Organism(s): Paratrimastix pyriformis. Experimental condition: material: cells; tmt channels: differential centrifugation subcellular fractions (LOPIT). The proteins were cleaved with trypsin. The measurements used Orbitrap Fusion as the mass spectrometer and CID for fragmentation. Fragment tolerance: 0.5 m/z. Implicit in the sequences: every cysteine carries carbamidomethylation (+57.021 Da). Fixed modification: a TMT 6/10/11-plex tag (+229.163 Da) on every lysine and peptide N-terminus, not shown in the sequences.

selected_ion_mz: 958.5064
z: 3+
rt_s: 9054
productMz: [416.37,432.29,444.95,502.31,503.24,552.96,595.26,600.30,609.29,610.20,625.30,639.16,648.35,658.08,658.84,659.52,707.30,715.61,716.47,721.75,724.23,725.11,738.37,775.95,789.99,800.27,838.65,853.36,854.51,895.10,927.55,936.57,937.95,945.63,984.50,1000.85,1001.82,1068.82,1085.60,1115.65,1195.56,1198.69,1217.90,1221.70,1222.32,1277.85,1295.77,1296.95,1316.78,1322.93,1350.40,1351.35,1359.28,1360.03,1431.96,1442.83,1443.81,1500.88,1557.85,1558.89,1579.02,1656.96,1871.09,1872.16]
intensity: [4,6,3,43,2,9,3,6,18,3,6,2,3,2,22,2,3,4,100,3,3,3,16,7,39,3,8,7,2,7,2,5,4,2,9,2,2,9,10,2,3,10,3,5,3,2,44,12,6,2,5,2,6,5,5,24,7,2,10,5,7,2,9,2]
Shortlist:
1. SDKVDTLVDFPLTMDLSAYER, almost certain, 99%
Modified residues: only the fixed ones | Theoretical neutral mass: 2872.4934 Da | Precursor error: +1.4 ppm | Intensity explained: 82% | Backbone bonds with an ion: 14 of 20 | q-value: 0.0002 | Taxon: Paratrimastix pyriformis | Precursor neutral mass: 2872.497 Da | Order taken from the database: S1-D2, K3-V4, M14-D15, S17-E20
Ion assignments: [(716.47, "b9²⁺"), (1295.77, "y11"), (502.31, "b5²⁺"), (789.99, "b10²⁺"), (1442.83, "y12"), (658.84, "b8²⁺"), (609.29, "b7²⁺"), (738.37, "y6"), (1296.95, "y11+i"), (1557.85, "y13"), (1198.69, "y10"), (1085.60, "y9"), (1871.09, "y16"), (552.96, "b6²⁺"), (1068.82, "b15²⁺"), (984.50, "y8"), (838.65, "b11²⁺"), (1579.02, "b10"), (1443.81, "y12+i"), (895.10, "b12²⁺"), (432.29, "b2"), (1316.78, "b8"), (625.30, "y5"), (1431.96, "b9"), (1221.70, "y19²⁺"), (1350.40, "b20²⁺"), (1558.89, "y13+i"), (444.95, "b4²⁺"), (1217.90, "b7"), (648.35, "y11²⁺"), (945.63, "b13²⁺"), (1656.96, "y14")]